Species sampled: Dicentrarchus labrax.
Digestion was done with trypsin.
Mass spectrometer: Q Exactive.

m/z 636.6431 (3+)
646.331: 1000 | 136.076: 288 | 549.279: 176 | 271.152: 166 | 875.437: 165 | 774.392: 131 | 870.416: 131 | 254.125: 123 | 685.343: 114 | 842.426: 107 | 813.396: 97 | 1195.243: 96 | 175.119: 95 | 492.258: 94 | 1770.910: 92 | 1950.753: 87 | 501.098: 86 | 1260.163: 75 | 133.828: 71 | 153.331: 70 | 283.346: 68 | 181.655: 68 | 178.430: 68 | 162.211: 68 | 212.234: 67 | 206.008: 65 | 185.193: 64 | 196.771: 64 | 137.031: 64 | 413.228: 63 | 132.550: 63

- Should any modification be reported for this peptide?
  No, none to report.

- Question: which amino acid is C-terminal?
  The residue is arginine (R).

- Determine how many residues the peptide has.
  The peptide is 17 residues long.

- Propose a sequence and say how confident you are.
  NRPPYGQGYTQPGPGYR, 0.99

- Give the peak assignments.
  * 646.331 = y6
* 136.076 = immonium Y
* 549.279 = y5
* 271.152 = b2
* 875.437 = y8
* 774.392 = y7
* 870.416 = b8
* 254.125 = b2-NH3
* 685.343 = b6
* 842.426 = a8
* 813.396 = b7
* 175.119 = y1
* 492.258 = y4

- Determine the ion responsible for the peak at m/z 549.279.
  It is y5 at m/z 549.279: the last 5 residues (GPGYR), charge 1+.